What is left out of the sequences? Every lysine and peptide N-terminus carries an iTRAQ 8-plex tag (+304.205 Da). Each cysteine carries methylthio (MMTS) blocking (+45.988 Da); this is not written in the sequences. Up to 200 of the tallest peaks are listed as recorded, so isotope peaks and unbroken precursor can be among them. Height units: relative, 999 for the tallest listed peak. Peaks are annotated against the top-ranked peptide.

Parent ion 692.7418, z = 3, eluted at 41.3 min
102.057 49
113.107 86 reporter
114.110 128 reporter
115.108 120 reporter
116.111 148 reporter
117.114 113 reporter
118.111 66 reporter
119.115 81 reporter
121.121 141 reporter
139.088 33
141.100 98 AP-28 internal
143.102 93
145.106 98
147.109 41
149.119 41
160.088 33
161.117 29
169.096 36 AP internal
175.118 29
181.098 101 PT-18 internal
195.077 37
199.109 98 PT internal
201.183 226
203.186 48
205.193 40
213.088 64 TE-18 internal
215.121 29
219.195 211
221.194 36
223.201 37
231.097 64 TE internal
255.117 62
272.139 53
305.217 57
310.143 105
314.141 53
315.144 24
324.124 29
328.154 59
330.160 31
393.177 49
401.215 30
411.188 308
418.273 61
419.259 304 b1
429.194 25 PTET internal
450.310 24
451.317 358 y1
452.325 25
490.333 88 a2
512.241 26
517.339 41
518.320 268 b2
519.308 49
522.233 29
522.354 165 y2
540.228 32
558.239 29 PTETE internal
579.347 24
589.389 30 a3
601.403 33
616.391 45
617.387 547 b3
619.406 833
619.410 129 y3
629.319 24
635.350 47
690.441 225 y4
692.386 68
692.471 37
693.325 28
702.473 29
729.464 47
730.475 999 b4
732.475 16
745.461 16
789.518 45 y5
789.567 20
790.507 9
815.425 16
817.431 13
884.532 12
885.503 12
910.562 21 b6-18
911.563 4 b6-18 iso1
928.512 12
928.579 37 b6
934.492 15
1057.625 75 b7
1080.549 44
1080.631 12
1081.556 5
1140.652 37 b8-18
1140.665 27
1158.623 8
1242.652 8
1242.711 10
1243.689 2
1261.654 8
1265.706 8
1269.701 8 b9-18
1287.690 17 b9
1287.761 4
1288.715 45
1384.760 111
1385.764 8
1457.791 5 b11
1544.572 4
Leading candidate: NVVLPTETEVAPAK
ID confidence: very strong, 99%
Molecular formula: C79[13C]14H158N22[15N]2O28
Calculated mass: 2075.2088 Da
Intensity explained: 55%
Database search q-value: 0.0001
Protein's organism: Homo sapiens

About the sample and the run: The sample was taken from Homo sapiens. Sample details: strain: Calu-3; material: cells. The proteins underwent trypsin digestion. Instrument | TripleTOF 5600.